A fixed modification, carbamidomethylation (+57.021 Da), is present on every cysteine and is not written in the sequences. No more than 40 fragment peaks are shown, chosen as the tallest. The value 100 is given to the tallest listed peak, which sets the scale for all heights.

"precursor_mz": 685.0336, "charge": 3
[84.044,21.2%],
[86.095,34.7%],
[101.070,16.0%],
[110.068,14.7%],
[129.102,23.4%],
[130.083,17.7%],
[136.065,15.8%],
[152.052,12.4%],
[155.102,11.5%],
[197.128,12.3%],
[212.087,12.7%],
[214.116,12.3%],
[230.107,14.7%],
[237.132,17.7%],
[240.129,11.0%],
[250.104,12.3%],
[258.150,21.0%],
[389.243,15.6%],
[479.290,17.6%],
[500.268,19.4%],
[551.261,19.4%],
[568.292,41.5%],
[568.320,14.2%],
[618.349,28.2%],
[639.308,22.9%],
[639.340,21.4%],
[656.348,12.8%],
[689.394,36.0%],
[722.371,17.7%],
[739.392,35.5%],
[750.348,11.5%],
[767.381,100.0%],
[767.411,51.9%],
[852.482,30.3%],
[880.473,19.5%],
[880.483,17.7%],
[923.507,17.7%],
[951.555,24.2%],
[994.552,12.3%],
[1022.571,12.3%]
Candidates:
1. RPQADAQLAAENVATQLEK [90%]
PTMs: none
Formula: C86H145N27O31
Backbone bonds with an ion: 8 of 18
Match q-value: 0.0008
From protein: Small ribosomal subunit protein uS3 (rpsC, Q9ZJR9)
Position in protein: 108-126
Species: Helicobacter pylori
Neutral mass: 2052.079 Da
Stretches of unproven order: R1-D5, E11-V13, T15-Q16, L17-K19
Peak annotations: 84.044 immonium E-H2O; 86.095 immonium L/I; 101.070 immonium Q; 129.102 y1-H2O; 130.083 y1-NH3; 237.132 b2-NH3; 258.150 y2-H2O; 389.243 y3; 500.268 y4-NH3; 551.261 b5-NH3; 568.292 b5; 618.349 y5; 639.308 b6; 689.394 y6; 739.392 a7; 750.348 b7-NH3; 767.381 b7; 852.482 a8; 880.473 b8; 994.552 a10; 1022.571 b10

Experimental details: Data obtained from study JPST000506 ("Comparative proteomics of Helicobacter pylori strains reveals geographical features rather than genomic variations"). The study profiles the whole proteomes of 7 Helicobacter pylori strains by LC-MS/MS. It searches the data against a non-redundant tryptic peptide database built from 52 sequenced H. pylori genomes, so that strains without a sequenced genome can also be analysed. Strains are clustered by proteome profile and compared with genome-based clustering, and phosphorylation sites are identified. Bacterial cell lysates digested with trypsin, with phosphopeptide analysis; LC-MS/MS on Q Exactive and TripleTOF 5600 instruments. Experimental condition: organism: Helicobacter pylori. Proteins were digested with trypsin.